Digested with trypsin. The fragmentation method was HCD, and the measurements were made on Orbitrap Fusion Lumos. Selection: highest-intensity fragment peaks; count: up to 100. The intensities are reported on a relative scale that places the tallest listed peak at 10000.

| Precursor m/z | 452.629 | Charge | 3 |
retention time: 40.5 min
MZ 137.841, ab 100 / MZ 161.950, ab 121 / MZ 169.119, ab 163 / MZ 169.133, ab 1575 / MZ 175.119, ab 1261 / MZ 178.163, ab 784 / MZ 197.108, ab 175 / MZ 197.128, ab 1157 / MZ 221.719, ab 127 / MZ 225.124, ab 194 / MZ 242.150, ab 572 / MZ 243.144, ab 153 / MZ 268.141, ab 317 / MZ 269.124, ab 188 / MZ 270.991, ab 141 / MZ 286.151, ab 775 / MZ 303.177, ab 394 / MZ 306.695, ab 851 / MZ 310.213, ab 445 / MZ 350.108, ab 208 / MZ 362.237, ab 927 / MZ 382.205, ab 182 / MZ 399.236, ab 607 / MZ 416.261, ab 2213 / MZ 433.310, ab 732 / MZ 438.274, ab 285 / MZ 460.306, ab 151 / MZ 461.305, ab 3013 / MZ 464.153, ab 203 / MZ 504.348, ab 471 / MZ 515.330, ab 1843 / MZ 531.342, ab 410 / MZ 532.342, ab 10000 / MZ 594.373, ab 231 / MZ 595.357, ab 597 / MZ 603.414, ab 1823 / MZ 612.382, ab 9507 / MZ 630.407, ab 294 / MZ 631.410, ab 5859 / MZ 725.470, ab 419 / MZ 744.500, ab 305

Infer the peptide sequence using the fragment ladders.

The precursor is at m/z 452.629, its charge is 3+, and its neutral mass is 1354.865 Da.

y ladder from the C-terminus, baseline water + proton = 19.018:
y1 175.119: +156.101 = R
y2 303.177: +128.058 = Q
y3 416.261: +113.084 = L/I
y4 515.330: +99.069 = V
y5 612.382: +97.052 = P
y6 725.470: +113.088 = L/I
End of the y ladder to MH+: 630.40 = residues not identified by this step

Here is the b series, read from the N-terminus and starting from a proton (1.007):
b1 362.237: +361.230 = G with the terminal +304.21
b2 461.305: +99.068 = V
b3 532.342: +71.037 = A
b4 631.410: +99.068 = V
b5 744.500: +113.090 = L/I

Match = [TMTpro]-GVAVIPVLQR, mass (calc.) = 1354.862 Da. The steps do not tell L from I, so the letters chosen there are not shown by the ladders.

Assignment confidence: 99%
Fragment ions: 169.133 [int(PV-CO)], 175.119 [y(1)], 197.128 [int(PV)], 242.150 [int(LQ)], 286.151 [y(2)-NH3], 303.177 [y(2)], 306.695 [y(5)(2+)], 310.213 [int(VIP)], 362.237 [b(1)], 399.236 [y(3)-NH3], 416.261 [y(3)], 433.310 [a(2)], 438.274 [int(PVLQ)], 461.305 [b(2)], 504.348 [a(3)], 515.330 [y(4)], 532.342 [b(3)], 595.357 [y(5)-NH3], 603.414 [a(4)], 612.382 [y(5)], 631.410 [b(4)], 725.470 [y(6)], 744.500 [b(5)]